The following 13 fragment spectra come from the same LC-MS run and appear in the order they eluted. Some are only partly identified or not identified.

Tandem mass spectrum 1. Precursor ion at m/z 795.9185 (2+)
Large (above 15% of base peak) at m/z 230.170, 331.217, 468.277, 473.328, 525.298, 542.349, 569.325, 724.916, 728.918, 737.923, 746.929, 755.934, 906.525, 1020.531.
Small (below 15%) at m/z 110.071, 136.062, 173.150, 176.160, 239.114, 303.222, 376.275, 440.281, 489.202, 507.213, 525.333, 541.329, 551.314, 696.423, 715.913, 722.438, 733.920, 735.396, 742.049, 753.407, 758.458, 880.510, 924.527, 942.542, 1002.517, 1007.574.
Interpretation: (+229.16)-THTPSPTS(+79.97)PK(+229.16)
Confidence: fairly high
Mass error: +0.3 ppm
Species: Mus musculus
Precursor neutral mass: 1589.822 Da
Matched peaks: 110.071 [immonium H] | 230.170 [intact tag] | 239.114 [HT internal] | 303.222 [a1] | 331.217 [b1] | 376.275 [y1] | 440.281 [a2] | 468.277 [b2] | 473.328 [y2] | 541.329 [a3] | 542.349 [y3-H3PO4] | 551.314 [b3-H2O] | 569.325 [b3] | 735.396 [b5-H2O] | 746.929 [precursor-H3PO4 2+] | 753.407 [b5] | 924.527 [y7-H3PO4] | 1020.531 [b8-H3PO4]

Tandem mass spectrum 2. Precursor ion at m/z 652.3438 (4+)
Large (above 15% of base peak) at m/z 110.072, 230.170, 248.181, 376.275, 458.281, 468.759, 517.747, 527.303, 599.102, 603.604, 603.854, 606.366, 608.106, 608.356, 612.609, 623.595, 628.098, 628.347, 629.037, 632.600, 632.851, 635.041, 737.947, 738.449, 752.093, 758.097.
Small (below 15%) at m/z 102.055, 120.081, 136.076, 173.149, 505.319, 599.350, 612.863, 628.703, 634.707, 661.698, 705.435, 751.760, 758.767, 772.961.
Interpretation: (+229.16)-LDS(+79.97)PSRS(+79.97)PSK(+229.16)VEVTEK(+229.16)
Confidence: medium
Other candidates: (+229.16)-LDS(+79.97)PS(+79.97)RSPSK(+229.16)VEVTEK(+229.16), very low
Too few site-determining ions to place the modification firmly.
Species: Mus musculus
Precursor neutral mass: 2605.346 Da
Matched peaks (first sequence): 102.055 [immonium E] | 230.170 [intact tag] | 376.275 [y1] | 458.281 [b2] | 505.319 [y2] | 517.747 [b7-H3PO4 2+] | 527.303 [b3-H3PO4] | 606.366 [y3] | 705.435 [y4] | 737.947 [y9 2+] | 738.449 [y9 2+ 13C]

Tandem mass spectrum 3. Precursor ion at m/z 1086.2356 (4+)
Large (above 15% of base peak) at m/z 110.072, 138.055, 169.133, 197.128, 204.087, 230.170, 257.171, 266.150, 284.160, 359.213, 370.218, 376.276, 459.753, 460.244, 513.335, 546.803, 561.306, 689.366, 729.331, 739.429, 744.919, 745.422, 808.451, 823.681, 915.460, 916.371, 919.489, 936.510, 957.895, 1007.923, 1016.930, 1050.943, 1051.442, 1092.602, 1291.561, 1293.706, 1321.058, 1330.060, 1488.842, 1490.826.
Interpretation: (+229.16)-ETTQPETC(+57.02)DGHGC(+57.02)ETVS(+79.97)PSNSATPVSLGVQS(+79.97)PEHK(+229.16)
Confidence: low
Other candidates: (+229.16)-ETTQPETC(+57.02)DGHGC(+57.02)ET(+79.97)VSPSNSATPVSLGVQS(+79.97)PEHK(+229.16), very low; (+229.16)-ETTQPETC(+57.02)DGHGC(+57.02)ETVSPSNSAT(+79.97)PVSLGVQS(+79.97)PEHK(+229.16), very low
Too few site-determining ions to place the modification firmly.
Precursor neutral mass: 4340.913 Da
Matched peaks (first sequence): 110.072 [immonium H] | 169.133 [PV-CO internal] | 197.128 [PV internal] | 230.170 [intact tag] | 257.171 [y2 2+] | 266.150 [PVS-H2O internal] | 284.160 [PVS internal] | 359.213 [b1] | 370.218 [y4 2+] | 376.276 [y1] | 513.335 [y2] | 546.803 [y8-H3PO4 2+] | 561.306 [b3] | 689.366 [b4] | 739.429 [y4] | 744.919 [y12-H3PO4 2+] | 745.422 [y12-H3PO4 2+ 13C] | 808.451 [y5-H3PO4] | 915.460 [b6] | 916.371 [b14 2+] | 936.510 [y6-H3PO4] | 957.895 [b15-H2O 2+] | 1007.923 [b16-NH3 2+] | 1050.943 [b17-H3PO4 2+] | 1051.442 [b17-H3PO4 2+ 13C] | 1092.602 [y8-H3PO4] | 1291.561 [b9] | 1488.842 [y12-H3PO4]

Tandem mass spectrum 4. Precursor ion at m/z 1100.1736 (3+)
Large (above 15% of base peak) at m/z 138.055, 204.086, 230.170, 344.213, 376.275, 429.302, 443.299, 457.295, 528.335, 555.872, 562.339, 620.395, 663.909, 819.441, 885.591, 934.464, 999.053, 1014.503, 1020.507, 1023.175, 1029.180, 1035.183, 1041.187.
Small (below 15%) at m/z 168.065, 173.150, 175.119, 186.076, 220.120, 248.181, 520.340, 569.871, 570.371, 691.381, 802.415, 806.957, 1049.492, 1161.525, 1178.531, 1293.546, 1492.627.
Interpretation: (+229.16)-NLAK(+229.16)PGVTSTS(+79.97)DS(+79.97)EDEDDQEGEK(+229.16)
Confidence: low
Other candidates: (+229.16)-NLAK(+229.16)PGVTST(+79.97)S(+79.97)DSEDEDDQEGEK(+229.16), very low; (+229.16)-NLAK(+229.16)PGVTST(+79.97)SDS(+79.97)EDEDDQEGEK(+229.16), very low; (+229.16)-NLAK(+229.16)PGVTS(+79.97)TS(+79.97)DSEDEDDQEGEK(+229.16), very low
Too few site-determining ions to place the modification firmly.
Species: Mus musculus
Precursor neutral mass: 3297.499 Da
Matched peaks (first sequence): 230.170 [intact tag] | 344.213 [b1] | 376.275 [y1] | 429.302 [a2] | 443.299 [b4 2+] | 457.295 [b2] | 520.340 [b6 2+] | 528.335 [b3] | 562.339 [y3] | 569.871 [b7 2+] | 570.371 [b7 2+ 13C] | 620.395 [b8 2+] | 663.909 [b9 2+] | 691.381 [y4] | 802.415 [y5-NH3] | 819.441 [y5] | 885.591 [b4] | 934.464 [y6] | 1049.492 [y7] | 1178.531 [y8]

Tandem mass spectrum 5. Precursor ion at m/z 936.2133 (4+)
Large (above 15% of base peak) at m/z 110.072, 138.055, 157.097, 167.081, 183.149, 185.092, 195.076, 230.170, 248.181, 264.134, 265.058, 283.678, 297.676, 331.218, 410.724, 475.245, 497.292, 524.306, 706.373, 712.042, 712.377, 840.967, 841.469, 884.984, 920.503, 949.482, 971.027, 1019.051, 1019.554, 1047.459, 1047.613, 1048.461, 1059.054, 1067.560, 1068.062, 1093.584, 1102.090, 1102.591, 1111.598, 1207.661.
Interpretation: (+229.16)-TPS(+79.97)PPEEPSPLPS(+79.97)PTASPNHTLAPASPAPVRPR
Confidence: low
Other candidates: (+229.16)-TPS(+79.97)PPEEPSPLPSPTAS(+79.97)PNHTLAPASPAPVRPR, very low; (+229.16)-TPS(+79.97)PPEEPS(+79.97)PLPSPTASPNHTLAPASPAPVRPR, very low
Too few site-determining ions to place the modification firmly.
Precursor neutral mass: 3740.824 Da
Matched peaks (first sequence): 110.072 [immonium H] | 230.170 [intact tag] | 331.218 [b1] | 497.292 [b3-H3PO4] | 524.306 [y10 2+] | 840.967 [y16 2+] | 841.469 [y16 2+ 13C] | 949.482 [b7-H3PO4] | 1019.051 [y20 2+] | 1047.459 [b7] | 1047.613 [y10] | 1048.461 [b7 13C] | 1102.090 [y22-H3PO4 2+] | 1102.591 [y22-H3PO4 2+ 13C]

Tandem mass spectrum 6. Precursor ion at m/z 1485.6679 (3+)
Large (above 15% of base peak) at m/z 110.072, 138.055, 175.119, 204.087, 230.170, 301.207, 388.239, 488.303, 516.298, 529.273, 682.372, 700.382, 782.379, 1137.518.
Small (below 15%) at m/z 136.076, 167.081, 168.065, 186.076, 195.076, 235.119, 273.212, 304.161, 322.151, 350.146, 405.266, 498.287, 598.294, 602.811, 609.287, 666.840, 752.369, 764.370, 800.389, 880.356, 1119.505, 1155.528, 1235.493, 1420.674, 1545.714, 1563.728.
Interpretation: (+229.16)-ASQPS(+79.97)PPAQEAGYSTLAQSYTPDHPSELPEEPSS(+79.97)PQER
Confidence: low
Other candidates: (+229.16)-ASQPSPPAQEAGYSTLAQSYT(+79.97)PDHPSELPEEPSS(+79.97)PQER, very low; (+229.16)-ASQPSPPAQEAGYS(+79.97)TLAQSYTPDHPSELPEEPSS(+79.97)PQER, very low
Too few site-determining ions to place the modification firmly.
Precursor neutral mass: 4453.982 Da
Matched peaks (first sequence): 110.072 [immonium H] | 136.076 [immonium Y] | 175.119 [y1] | 230.170 [intact tag] | 235.119 [HP internal] | 273.212 [a1] | 301.207 [b1] | 304.161 [y2] | 322.151 [HPS internal] | 350.146 [PDH internal] | 388.239 [b2] | 488.303 [a3] | 498.287 [b3-H2O] | 516.298 [b3] | 529.273 [y4] | 598.294 [y5-H3PO4] | 682.372 [b5-H3PO4] | 782.379 [y7-H3PO4] | 880.356 [y7] | 1137.518 [y10-H3PO4] | 1155.528 [b9-H2O] | 1235.493 [y10] | 1563.728 [y14-H3PO4]

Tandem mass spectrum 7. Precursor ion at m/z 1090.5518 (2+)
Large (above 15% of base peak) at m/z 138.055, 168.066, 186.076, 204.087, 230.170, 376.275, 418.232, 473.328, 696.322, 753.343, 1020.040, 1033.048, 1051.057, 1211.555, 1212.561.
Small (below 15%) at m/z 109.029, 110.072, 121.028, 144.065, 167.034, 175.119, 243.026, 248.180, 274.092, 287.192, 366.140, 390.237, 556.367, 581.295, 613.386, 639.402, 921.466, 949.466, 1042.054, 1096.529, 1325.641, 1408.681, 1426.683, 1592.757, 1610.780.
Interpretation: (+229.16)-GMYDGPVFDLTTT(+79.97)PK(+229.16)
Confidence: fairly high
Other candidates: (+229.16)-GMYDGPVFDLT(+79.97)TTPK(+229.16), very low; (+229.16)-GMYDGPVFDLTT(+79.97)TPK(+229.16), very low
Too few site-determining ions to place the modification firmly.
Mass error: +9.7 ppm
Species: Mus musculus
Precursor neutral mass: 2179.089 Da
Matched peaks (first sequence): 230.170 [intact tag] | 287.192 [b1] | 376.275 [y1] | 390.237 [a2] | 418.232 [b2] | 473.328 [y2] | 556.367 [y3-H3PO4] | 581.295 [b3] | 696.322 [b4] | 753.343 [b5] | 921.466 [a7] | 949.466 [b7] | 1096.529 [b8] | 1211.555 [b9] | 1212.561 [b9 13C]

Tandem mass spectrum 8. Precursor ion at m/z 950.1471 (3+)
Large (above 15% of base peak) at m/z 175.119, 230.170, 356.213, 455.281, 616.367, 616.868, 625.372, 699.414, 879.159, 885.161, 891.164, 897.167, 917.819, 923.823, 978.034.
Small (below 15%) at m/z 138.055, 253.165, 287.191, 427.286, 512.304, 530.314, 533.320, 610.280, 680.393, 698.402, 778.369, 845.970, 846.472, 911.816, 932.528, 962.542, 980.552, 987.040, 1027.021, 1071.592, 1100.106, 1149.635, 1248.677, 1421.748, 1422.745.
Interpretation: (+229.16)-GS(+79.97)VGPAPSLSELDLRPPS(+79.97)PINLSR
Confidence: medium
Other candidates: (+229.16)-GS(+79.97)VGPAPSLS(+79.97)ELDLRPPSPINLSR, very low; (+229.16)-GS(+79.97)VGPAPS(+79.97)LSELDLRPPSPINLSR, very low
Too few site-determining ions to place the modification firmly.
Species: Mus musculus
Precursor neutral mass: 2847.419 Da
Matched peaks (first sequence): 175.119 [y1] | 230.170 [intact tag] | 287.191 [b1] | 356.213 [b2-H3PO4] | 455.281 [b3-H3PO4] | 512.304 [b4-H3PO4] | 610.280 [b4] | 616.367 [y11-H3PO4 2+] | 616.868 [y11-H3PO4 2+ 13C] | 680.393 [b6-H3PO4] | 699.414 [y6] | 778.369 [b6] | 845.970 [b15-H3PO4 2+] | 846.472 [b15-H3PO4 2+ 13C] | 962.542 [y9-H3PO4] | 987.040 [y18-H3PO4 2+] | 1027.021 [y18-H2O 2+] | 1421.748 [b13-H3PO4] | 1422.745 [b13-H3PO4 13C]

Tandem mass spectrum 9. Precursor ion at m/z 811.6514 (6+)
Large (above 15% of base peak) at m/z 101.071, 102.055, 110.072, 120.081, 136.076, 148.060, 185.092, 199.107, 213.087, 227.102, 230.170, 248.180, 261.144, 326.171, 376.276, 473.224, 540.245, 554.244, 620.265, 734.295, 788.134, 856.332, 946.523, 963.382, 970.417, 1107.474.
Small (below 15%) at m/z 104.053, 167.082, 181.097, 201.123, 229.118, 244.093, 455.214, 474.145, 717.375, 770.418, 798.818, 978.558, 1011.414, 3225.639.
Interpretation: (+229.16)-FSEMMDHMGGDEDVDLPEVDGADDDS(+79.97)QDS(+79.97)DDEK(+229.16)M(+15.99)PDLE
Confidence: fairly high
Mass error: +2.8 ppm
Species: Mus musculus
Precursor neutral mass: 4863.865 Da
Matched peaks: 101.071 [immonium Q] | 102.055 [immonium E] | 104.053 [immonium M] | 110.072 [immonium H] | 120.081 [immonium F] | 148.060 [y1] | 185.092 [PD-CO internal] | 199.107 [PE-CO internal] | 201.123 [DL-CO internal] | 213.087 [PD internal] | 227.102 [PE internal] | 229.118 [DL internal] | 230.170 [intact tag] | 244.093 [QD internal] | 261.144 [y2] | 326.171 [DLP internal] | 455.214 [y4-H2O] | 473.224 [y4] | 554.244 [b7 2+] | 620.265 [y5] | 717.375 [K(+229.16)M(+15.99)PD internal] | 734.295 [b11 2+] | 798.818 [b12 2+] | 856.332 [b13 2+] | 963.382 [b15 2+] | 970.417 [b6] | 1107.474 [b7]

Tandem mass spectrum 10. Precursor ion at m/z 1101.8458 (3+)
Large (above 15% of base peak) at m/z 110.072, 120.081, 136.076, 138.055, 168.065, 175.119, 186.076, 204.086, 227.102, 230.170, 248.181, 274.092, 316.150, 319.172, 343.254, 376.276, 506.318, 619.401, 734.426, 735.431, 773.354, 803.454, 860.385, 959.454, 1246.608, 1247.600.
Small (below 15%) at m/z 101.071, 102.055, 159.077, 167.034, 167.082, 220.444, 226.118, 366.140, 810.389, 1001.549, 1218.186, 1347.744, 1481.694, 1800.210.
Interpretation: (+229.16)-IYIDS(+79.97)PTNTSISAAS(+79.97)FSSLVSPQGGDGSR
Confidence: very low
Other candidates: (+229.16)-IYIDS(+79.97)PTNTSIS(+79.97)AASFSSLVSPQGGDGSR, very low; (+229.16)-IYIDS(+79.97)PTNTS(+79.97)ISAASFSSLVSPQGGDGSR, very low; (+229.16)-IYIDS(+79.97)PTNT(+79.97)SISAASFSSLVSPQGGDGSR, very low
Too few site-determining ions to place the modification firmly.
Precursor neutral mass: 3302.516 Da
Matched peaks (first sequence): 101.071 [immonium Q] | 120.081 [immonium F] | 136.076 [immonium Y] | 159.077 [SA internal] | 175.119 [y1] | 226.118 [PQ internal] | 230.170 [intact tag] | 319.172 [y3] | 343.254 [b1] | 506.318 [b2] | 619.401 [b3] | 734.426 [b4] | 773.354 [y8] | 803.454 [b5-H3PO4] | 860.385 [y9] | 959.454 [y10] | 1001.549 [b7-H3PO4] | 1246.608 [y13]

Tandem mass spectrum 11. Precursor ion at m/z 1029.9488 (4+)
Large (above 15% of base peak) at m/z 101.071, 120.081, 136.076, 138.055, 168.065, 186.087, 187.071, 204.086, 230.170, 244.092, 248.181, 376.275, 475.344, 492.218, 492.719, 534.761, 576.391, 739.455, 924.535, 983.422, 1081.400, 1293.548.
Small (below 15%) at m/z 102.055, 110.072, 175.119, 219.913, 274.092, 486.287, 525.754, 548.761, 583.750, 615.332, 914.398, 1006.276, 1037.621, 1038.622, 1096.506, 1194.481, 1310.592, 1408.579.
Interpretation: (+229.16)-QQES(+79.97)DDS(+79.97)LVDYGEGGEGQFNEDGSFIGQYTVK(+229.16)
Confidence: fairly high
Mass error: +1.4 ppm
Species: Mus musculus
Precursor neutral mass: 4115.766 Da
Matched peaks: 101.071 [immonium Q] | 102.055 [immonium E] | 120.081 [immonium F] | 136.076 [immonium Y] | 186.087 [GQ internal] | 187.071 [GE internal] | 230.170 [intact tag] | 244.092 [NE internal] | 376.275 [y1] | 475.344 [y2] | 486.287 [b2] | 576.391 [y3] | 615.332 [b3] | 739.455 [y4] | 914.398 [b6-H3PO4] | 924.535 [y6] | 1037.621 [y7] | 1038.622 [y7 13C] | 1081.400 [b7-H3PO4] | 1194.481 [b8-H3PO4] | 1293.548 [b9-H3PO4] | 1408.579 [b10-H3PO4]

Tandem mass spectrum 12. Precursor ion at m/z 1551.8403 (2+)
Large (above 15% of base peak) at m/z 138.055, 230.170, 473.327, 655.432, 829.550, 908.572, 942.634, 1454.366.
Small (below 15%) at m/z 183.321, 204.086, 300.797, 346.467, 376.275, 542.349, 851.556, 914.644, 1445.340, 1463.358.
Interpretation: (+229.16)-IEK(+229.16)LPSIS(+79.97)DLDSIFGPVLS(+79.97)PK(+229.16)
Confidence: low
Other candidates: (+229.16)-IEK(+229.16)LPS(+79.97)ISDLDSIFGPVLS(+79.97)PK(+229.16), very low; (+229.16)-IEK(+229.16)LPSISDLDS(+79.97)IFGPVLS(+79.97)PK(+229.16), very low
Too few site-determining ions to place the modification firmly.
Species: Mus musculus
Precursor neutral mass: 3101.666 Da
Matched peaks (first sequence): 230.170 [intact tag] | 376.275 [y1] | 473.327 [y2] | 542.349 [y3-H3PO4] | 655.432 [y4-H3PO4] | 829.550 [b3] | 851.556 [y6-H3PO4] | 908.572 [y7-H3PO4] | 914.644 [a4] | 942.634 [b4]

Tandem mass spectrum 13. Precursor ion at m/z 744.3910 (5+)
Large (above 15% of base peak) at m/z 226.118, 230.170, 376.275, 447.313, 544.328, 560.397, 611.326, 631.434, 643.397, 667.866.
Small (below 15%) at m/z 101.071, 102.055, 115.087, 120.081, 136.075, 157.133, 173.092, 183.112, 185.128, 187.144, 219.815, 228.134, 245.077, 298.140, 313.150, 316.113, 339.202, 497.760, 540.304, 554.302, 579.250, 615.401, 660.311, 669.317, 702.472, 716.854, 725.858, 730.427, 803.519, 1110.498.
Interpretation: (+229.16)-LSNVSS(+79.97)SGS(+79.97)INLLESPQLATLAEDVTAALAK(+229.16)
Confidence: very low
Other candidates: (+229.16)-LSNVSS(+79.97)S(+79.97)GSINLLESPQLATLAEDVTAALAK(+229.16), very low; (+229.16)-LSNVSSS(+79.97)GS(+79.97)INLLESPQLATLAEDVTAALAK(+229.16), very low
Too few site-determining ions to place the modification firmly.
Precursor neutral mass: 3716.919 Da
Matched peaks (first sequence): 101.071 [immonium Q] | 102.055 [immonium E] | 157.133 [LA-CO internal] | 173.092 [AT internal] | 185.128 [LA internal] | 226.118 [PQ internal] | 228.134 [IN internal] | 230.170 [intact tag] | 245.077 [ED internal] | 313.150 [SPQ internal] | 316.113 [AED internal] | 339.202 [PQL internal] | 376.275 [y1] | 447.313 [y2] | 544.328 [b3] | 560.397 [y3] | 615.401 [a4] | 631.434 [y4] | 643.397 [b4] | 702.472 [y5] | 730.427 [b5] | 803.519 [y6] | 1110.498 [b9-H3PO4]

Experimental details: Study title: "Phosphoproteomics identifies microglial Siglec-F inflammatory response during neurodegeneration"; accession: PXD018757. The sample was taken from Mus musculus. Recorded for this sample: method: TMT labelled, phosphopeptide enrichment, LC-MS/MS. Protease: trypsin. Peptides were fragmented with HCD.